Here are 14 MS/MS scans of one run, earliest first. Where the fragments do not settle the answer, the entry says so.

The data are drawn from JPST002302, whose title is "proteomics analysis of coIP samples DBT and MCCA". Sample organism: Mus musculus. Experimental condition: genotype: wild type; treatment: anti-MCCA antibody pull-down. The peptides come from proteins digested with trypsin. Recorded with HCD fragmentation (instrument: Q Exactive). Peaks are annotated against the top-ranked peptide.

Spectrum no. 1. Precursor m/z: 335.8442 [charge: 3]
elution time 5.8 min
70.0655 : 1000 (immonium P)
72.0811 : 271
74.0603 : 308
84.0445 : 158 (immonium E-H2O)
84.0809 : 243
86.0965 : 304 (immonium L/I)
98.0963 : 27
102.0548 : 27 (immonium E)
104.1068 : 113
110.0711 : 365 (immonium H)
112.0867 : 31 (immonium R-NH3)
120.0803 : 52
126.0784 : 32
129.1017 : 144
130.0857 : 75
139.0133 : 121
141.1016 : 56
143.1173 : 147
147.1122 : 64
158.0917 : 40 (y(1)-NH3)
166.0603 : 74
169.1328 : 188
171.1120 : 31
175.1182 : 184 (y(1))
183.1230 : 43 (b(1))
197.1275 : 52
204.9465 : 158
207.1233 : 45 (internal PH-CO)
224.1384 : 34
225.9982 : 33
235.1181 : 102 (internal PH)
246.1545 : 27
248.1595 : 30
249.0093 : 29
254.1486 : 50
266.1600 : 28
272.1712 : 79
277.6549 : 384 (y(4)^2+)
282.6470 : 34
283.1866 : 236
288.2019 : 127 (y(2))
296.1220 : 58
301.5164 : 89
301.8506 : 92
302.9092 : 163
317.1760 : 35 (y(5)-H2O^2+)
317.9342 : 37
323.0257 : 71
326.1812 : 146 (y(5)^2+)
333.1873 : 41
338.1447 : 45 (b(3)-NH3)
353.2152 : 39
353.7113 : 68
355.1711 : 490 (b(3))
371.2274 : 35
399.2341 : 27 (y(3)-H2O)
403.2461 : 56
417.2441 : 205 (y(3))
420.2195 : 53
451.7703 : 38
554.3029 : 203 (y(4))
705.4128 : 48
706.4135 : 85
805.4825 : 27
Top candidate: (+26)-RGDPHELR
Confidence in the match: 85%
Also possible: nothing close
Mods: an acetaldehyde adduct on the N-terminus | Monoisotopic mass: 1004.5152 Da | Precursor mass error: -4.4 ppm | Residues the ladder does not order: G2-D3

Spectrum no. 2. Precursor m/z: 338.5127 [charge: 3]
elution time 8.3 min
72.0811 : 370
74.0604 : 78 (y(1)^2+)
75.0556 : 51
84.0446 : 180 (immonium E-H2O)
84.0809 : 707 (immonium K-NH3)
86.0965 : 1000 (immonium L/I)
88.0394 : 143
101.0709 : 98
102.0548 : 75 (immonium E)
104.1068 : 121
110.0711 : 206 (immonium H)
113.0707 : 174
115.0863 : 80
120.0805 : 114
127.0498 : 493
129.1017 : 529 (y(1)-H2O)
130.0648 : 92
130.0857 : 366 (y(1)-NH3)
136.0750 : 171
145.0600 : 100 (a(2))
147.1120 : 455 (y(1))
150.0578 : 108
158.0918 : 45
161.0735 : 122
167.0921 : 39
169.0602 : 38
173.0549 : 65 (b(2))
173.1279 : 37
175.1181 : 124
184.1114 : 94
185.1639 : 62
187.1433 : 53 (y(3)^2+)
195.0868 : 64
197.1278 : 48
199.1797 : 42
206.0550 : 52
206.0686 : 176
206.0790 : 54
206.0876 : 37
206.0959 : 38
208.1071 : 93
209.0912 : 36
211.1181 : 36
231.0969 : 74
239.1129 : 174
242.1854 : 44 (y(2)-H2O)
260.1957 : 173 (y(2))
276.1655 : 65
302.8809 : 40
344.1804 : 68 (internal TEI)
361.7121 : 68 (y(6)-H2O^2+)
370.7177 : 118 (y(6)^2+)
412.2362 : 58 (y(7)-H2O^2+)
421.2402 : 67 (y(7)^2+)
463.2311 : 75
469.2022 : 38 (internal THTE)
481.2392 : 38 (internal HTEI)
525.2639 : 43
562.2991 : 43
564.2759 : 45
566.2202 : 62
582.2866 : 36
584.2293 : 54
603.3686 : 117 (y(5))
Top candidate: GN(deam)THTEILK
Confidence in the match: 98%
Also possible: nothing close
Mods: deamidation on N2 | Monoisotopic mass: 1012.5189 Da | Precursor mass error: -2.6 ppm | Residues the ladder does not order: G1-N2, T5-E6

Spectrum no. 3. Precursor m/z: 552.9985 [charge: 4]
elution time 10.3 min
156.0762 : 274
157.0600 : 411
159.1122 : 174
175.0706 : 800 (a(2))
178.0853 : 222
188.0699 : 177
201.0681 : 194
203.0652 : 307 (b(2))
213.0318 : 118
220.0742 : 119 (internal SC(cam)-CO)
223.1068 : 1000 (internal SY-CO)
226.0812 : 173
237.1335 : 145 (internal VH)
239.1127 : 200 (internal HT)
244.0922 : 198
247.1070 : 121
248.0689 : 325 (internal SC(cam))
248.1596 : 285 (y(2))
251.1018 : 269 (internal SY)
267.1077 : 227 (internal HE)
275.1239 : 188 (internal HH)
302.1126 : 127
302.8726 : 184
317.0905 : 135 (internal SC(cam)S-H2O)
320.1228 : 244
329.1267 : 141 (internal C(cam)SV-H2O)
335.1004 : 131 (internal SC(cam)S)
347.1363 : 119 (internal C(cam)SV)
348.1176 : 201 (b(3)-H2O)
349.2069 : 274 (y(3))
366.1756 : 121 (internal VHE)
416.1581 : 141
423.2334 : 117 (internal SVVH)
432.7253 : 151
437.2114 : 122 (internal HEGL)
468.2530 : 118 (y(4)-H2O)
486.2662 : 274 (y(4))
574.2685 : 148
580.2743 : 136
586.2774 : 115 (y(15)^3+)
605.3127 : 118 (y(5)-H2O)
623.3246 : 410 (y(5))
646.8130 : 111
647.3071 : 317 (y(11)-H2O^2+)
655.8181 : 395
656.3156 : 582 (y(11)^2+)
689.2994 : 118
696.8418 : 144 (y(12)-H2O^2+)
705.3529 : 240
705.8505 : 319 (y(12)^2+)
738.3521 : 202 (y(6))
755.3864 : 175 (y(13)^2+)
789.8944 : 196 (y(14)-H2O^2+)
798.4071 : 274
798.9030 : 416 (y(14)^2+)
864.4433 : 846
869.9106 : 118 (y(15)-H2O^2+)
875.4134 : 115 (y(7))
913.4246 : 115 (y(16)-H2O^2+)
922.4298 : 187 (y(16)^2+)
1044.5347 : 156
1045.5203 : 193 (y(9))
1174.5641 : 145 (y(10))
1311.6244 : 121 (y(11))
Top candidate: N(deam)SYSC(cam)SVVHEGLHN(deam)HHTTK
Confidence in the match: 85%
Also possible: NSYSC(cam)SVVHEGLHN(deam)HHTTK picked at isotope +1 - 10%
Mods: deamidation on N1, carbamidomethylation on C5 and deamidation on N14 | Monoisotopic mass: 2207.9654 Da | Precursor mass error: -0.2 ppm | Residues the ladder does not order: N1-S2, G11-L12, T18-K19

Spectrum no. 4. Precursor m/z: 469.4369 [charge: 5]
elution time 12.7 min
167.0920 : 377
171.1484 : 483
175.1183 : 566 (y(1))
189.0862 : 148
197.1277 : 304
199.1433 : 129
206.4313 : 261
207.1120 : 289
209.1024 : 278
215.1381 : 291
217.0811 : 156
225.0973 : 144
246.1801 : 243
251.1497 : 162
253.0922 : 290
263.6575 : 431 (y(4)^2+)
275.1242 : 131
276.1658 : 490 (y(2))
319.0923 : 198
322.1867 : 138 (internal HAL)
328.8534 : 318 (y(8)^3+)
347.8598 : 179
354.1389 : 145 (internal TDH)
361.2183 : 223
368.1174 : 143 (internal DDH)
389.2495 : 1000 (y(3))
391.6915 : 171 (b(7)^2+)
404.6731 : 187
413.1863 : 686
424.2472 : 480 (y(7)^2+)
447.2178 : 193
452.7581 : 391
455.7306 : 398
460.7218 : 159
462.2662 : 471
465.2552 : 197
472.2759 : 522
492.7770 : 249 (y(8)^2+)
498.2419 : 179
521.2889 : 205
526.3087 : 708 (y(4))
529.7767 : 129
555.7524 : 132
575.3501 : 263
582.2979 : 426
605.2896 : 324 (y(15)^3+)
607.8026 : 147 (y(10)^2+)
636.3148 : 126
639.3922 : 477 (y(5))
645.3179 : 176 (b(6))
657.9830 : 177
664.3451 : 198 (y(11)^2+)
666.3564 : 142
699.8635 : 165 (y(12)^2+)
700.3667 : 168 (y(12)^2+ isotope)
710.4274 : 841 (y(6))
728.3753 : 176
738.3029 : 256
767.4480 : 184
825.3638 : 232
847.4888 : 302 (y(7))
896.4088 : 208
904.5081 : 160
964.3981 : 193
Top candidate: K(cam)SGVTDHYALDDHHALHLTR
Confidence in the match: 45%
Also possible: (cam)-KSGVTDHYALDDHHALHLTR - 25%

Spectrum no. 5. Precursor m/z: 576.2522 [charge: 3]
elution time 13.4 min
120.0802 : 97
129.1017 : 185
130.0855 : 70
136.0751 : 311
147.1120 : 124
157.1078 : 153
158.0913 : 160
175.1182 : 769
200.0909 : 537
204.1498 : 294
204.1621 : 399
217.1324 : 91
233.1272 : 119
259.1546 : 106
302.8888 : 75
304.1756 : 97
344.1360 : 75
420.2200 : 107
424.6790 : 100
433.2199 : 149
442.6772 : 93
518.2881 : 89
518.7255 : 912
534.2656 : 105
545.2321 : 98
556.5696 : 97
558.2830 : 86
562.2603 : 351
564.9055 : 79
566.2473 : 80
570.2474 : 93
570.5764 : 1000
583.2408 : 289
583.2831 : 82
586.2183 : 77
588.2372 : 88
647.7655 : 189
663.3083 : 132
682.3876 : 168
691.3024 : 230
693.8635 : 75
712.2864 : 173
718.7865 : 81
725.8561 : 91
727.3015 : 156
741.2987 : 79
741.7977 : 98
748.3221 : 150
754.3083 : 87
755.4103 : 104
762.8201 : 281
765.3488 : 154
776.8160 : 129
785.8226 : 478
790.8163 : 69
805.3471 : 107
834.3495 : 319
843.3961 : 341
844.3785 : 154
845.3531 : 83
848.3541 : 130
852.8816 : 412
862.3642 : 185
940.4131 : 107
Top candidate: no reliable match

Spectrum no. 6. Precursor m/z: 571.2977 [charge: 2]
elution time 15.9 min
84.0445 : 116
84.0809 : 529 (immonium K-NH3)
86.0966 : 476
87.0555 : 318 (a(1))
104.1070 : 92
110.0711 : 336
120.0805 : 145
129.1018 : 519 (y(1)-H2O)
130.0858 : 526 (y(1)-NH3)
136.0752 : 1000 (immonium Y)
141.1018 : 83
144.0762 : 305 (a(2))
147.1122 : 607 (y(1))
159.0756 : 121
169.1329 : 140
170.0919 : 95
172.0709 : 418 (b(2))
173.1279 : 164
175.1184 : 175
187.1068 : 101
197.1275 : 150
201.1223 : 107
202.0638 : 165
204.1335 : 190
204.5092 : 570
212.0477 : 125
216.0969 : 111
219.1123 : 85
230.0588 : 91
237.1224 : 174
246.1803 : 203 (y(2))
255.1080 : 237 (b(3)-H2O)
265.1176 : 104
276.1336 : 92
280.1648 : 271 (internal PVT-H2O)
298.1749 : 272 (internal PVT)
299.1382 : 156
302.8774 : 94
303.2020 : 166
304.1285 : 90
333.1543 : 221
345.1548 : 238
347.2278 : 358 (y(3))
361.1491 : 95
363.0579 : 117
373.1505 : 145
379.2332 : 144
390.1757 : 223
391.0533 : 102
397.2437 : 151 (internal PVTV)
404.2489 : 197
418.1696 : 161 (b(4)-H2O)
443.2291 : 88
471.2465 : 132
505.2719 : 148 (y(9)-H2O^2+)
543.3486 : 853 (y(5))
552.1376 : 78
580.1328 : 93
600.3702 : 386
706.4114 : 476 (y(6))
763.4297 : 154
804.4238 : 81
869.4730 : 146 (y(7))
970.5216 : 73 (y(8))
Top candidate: (cam)-GGTYYPVTVK
Confidence in the match: 70%
Also possible: nothing close

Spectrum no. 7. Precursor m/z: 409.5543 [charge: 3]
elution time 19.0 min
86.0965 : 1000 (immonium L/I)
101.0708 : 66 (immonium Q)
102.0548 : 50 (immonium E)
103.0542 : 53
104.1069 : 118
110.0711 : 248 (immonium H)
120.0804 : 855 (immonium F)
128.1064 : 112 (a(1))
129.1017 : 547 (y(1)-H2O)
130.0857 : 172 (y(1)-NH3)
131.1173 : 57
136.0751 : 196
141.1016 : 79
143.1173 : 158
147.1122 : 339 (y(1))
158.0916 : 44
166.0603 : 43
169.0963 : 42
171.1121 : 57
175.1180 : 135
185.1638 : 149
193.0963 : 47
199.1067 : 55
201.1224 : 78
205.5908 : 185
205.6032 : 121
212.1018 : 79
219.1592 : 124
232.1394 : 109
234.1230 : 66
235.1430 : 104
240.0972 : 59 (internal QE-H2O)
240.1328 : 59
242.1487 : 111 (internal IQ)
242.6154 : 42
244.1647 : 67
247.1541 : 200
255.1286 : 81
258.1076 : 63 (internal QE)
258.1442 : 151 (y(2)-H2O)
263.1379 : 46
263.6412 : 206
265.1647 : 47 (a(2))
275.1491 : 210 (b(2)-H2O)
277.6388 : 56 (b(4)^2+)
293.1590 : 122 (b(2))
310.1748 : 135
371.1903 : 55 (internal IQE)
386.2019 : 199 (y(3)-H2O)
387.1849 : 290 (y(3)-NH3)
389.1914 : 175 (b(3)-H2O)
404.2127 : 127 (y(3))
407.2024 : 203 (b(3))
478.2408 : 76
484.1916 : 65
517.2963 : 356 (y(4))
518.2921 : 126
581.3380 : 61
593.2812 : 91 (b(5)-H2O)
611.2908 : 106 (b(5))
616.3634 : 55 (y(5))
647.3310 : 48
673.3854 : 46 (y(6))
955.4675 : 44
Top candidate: (ac)-IHNFGVIQEK
Confidence in the match: 85%
Also possible: nothing close
Mods: acetylation on the N-terminus | Monoisotopic mass: 1225.6455 Da | Precursor mass error: -3.6 ppm | Residues the ladder does not order: I1-H2, Q8-E9

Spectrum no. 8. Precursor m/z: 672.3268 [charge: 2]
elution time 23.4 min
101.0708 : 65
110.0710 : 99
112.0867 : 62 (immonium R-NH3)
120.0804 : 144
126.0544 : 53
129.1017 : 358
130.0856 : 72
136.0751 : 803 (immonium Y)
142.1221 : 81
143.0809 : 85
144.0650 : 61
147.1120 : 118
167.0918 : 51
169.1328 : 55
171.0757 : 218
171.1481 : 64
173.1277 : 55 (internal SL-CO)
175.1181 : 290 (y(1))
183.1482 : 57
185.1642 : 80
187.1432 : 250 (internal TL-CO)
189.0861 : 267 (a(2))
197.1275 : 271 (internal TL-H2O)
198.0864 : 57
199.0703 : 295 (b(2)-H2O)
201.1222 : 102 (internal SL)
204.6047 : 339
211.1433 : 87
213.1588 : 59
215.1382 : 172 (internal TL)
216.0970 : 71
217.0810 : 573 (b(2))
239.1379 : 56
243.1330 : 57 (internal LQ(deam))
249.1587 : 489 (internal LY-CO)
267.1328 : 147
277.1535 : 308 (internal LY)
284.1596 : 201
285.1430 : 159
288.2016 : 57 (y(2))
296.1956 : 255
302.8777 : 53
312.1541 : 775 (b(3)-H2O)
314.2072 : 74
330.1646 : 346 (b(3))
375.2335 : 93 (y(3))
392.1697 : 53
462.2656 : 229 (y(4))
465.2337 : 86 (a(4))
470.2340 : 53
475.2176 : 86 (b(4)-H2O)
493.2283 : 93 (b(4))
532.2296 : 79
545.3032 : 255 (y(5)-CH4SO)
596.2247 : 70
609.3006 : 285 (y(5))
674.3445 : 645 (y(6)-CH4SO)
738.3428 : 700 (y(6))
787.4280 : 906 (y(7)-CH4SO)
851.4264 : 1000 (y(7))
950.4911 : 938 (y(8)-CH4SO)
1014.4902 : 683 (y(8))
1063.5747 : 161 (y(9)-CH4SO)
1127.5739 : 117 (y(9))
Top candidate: N(deam)TLYLQ(deam)M(ox)SSLR
Confidence in the match: 98%
Also possible: nothing close
Mods: deamidation on N1, deamidation on Q6 and oxidation on M7 | Monoisotopic mass: 1342.6439 Da | Precursor mass error: -3.6 ppm | Residues the ladder does not order: N1-T2

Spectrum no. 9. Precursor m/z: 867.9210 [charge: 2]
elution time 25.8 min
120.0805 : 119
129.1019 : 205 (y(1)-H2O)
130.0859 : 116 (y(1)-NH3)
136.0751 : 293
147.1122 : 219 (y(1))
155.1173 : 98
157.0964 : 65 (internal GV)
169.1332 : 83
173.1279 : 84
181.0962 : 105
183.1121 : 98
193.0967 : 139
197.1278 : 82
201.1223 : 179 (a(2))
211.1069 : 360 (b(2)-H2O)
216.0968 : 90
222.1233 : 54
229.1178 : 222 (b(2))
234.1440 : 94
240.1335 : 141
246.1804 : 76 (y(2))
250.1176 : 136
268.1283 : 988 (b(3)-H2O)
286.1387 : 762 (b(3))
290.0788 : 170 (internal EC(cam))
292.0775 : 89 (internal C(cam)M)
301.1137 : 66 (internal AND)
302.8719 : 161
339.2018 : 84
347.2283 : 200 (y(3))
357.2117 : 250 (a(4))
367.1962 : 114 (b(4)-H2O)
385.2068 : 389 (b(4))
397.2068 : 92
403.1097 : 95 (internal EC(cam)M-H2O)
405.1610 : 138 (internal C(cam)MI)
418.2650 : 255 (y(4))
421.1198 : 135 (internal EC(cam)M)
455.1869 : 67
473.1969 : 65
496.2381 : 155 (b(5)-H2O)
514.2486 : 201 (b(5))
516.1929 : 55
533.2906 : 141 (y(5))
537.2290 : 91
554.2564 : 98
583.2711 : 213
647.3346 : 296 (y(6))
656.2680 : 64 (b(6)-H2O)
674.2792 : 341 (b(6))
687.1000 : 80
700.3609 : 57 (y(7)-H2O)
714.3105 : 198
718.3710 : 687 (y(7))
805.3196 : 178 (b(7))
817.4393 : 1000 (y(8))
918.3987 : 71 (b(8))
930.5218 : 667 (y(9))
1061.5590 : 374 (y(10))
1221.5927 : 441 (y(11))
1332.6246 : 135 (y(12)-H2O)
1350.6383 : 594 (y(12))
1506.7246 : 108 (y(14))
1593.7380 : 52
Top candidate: (ac)-VSGVEC(cam)MIVANDATVK
Confidence in the match: 85%
Also possible: nothing close
Mods: acetylation on the N-terminus and carbamidomethylation on C6 | Monoisotopic mass: 1733.8328 Da | Precursor mass error: -3.1 ppm | Residues the ladder does not order: V1-S2

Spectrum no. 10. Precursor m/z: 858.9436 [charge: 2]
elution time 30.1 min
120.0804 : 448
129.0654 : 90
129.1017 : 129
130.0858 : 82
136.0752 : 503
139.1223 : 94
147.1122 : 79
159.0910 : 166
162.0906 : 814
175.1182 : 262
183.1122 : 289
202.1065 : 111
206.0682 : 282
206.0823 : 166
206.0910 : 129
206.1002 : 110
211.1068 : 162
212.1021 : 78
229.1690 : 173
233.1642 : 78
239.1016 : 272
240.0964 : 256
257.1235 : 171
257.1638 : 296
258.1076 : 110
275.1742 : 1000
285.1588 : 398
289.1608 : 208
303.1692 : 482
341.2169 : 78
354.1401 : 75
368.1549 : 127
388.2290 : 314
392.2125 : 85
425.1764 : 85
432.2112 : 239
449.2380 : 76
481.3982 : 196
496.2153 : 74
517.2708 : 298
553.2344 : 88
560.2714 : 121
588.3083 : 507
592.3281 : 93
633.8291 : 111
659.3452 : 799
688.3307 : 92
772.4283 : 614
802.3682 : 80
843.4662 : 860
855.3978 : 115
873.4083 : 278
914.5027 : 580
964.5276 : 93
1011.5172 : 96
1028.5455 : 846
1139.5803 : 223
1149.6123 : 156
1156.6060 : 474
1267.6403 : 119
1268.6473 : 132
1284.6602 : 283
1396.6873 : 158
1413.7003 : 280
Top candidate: no confident match

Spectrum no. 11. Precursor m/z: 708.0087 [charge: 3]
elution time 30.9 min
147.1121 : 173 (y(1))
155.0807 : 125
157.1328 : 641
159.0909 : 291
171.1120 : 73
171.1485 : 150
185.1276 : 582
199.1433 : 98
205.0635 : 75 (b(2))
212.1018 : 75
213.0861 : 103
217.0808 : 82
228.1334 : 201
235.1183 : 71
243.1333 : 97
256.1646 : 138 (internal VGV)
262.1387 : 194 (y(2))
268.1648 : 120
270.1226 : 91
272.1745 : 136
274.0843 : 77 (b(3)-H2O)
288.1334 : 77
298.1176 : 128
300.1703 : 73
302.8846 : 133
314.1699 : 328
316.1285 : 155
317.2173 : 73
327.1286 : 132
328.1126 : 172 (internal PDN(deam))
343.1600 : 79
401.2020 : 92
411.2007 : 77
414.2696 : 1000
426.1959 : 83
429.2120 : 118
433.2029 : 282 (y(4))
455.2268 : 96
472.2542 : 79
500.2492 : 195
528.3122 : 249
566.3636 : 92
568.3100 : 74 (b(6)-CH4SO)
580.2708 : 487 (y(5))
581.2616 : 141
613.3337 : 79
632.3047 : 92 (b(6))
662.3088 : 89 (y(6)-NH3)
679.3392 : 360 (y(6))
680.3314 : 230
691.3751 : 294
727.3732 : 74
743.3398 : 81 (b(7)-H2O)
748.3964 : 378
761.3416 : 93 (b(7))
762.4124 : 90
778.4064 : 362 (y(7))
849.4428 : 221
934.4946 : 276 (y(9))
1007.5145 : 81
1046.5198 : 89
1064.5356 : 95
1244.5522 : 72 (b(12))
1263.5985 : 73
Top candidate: GM(ox)SLNLEPDN(deam)VGVVVFGNDK picked at isotope +1
Confidence in the match: 90%
Also possible: nothing close
Mods: oxidation on M2 and deamidation on N10 | Monoisotopic mass: 2120.0096 Da | Residues the ladder does not order: G1-M2, S3-L6, P8-V11, G17-N18

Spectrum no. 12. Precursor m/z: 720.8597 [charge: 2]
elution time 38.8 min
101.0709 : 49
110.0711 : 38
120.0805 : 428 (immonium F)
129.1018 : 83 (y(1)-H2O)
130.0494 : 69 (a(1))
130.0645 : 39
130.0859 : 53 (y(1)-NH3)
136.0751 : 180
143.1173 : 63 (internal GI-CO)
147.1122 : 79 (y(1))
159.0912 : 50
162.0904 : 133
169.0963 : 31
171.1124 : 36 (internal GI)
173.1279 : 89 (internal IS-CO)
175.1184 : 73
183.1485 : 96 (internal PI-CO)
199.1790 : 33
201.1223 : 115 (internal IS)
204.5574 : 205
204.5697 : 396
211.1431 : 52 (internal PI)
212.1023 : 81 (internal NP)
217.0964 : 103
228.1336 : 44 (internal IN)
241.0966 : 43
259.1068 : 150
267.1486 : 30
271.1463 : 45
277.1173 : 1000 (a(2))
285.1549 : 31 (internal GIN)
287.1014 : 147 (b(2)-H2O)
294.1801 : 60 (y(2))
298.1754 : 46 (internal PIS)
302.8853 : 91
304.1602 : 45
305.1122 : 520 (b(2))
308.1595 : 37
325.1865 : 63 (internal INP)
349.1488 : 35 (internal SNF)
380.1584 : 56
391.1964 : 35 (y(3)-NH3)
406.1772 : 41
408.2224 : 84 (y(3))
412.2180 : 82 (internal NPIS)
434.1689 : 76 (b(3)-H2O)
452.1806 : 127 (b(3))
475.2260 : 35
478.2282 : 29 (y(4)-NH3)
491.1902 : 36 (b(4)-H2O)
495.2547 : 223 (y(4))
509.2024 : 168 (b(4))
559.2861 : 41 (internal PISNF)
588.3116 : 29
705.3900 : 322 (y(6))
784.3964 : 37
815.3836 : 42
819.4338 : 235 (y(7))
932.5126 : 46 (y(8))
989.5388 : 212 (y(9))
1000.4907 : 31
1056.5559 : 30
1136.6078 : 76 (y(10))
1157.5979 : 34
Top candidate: (ac)-DFFGINPISNFK
Confidence in the match: 75%
Also possible: nothing close

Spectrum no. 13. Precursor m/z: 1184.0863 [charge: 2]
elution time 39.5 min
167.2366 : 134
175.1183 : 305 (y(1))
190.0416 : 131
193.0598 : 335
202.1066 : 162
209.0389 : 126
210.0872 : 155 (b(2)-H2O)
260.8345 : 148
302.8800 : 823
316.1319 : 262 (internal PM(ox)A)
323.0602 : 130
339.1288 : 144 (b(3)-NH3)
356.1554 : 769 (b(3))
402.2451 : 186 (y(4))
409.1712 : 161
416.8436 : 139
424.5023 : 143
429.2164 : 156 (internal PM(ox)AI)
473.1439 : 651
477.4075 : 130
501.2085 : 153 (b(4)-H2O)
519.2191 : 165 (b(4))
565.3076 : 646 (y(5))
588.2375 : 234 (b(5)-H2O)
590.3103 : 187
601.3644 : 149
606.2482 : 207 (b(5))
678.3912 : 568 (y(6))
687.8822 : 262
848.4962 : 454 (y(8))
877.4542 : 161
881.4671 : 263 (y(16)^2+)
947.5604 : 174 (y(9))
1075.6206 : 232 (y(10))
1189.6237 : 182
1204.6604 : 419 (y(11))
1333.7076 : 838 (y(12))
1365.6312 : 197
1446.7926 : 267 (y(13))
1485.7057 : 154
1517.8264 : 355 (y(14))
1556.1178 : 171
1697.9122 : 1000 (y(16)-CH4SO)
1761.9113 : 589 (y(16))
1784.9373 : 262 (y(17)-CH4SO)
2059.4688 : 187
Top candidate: (ac)-QGQYSPM(ox)AIEEQVAVIYAGVR
Confidence in the match: 65%
Also possible: (ac)-QGQYSP(ox)MAIEEQVAVIYAGVR - 5%

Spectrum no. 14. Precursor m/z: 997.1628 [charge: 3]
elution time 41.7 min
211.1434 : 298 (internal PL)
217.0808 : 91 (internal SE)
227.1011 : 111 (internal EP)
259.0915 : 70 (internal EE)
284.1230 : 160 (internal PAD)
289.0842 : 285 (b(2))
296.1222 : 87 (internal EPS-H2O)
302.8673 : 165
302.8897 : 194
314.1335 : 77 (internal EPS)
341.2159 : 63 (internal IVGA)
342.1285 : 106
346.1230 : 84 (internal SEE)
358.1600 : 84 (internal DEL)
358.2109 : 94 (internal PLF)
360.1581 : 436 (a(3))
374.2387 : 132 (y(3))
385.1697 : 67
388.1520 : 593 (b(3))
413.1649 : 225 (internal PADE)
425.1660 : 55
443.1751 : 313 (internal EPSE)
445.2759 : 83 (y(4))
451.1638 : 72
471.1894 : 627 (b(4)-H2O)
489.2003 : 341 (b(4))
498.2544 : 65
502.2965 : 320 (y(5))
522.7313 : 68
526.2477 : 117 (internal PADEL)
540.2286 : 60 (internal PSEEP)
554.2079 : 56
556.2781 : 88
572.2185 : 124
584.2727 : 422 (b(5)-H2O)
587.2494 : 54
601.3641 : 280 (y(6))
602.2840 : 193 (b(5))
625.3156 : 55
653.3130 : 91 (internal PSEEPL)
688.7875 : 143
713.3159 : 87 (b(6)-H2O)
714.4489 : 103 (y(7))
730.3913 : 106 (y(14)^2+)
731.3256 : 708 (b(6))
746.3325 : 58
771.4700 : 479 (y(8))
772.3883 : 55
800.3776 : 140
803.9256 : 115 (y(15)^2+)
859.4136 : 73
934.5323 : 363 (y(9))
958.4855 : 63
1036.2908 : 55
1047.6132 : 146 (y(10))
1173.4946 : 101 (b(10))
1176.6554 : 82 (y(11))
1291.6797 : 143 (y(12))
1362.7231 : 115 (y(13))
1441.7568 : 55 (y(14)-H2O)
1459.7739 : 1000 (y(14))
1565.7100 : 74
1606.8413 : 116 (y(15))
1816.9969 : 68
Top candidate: (+26)-M(ox)DVTIEPSEEPLFPADELYGIVGANLK
Confidence in the match: 90%
Also possible: nothing close
Mods: an acetaldehyde adduct on the N-terminus and oxidation on M1 | Monoisotopic mass: 2988.4678 Da | Precursor mass error: -0.4 ppm | Residues the ladder does not order: M1-D2, P7-E10, P11-L12, N25-K27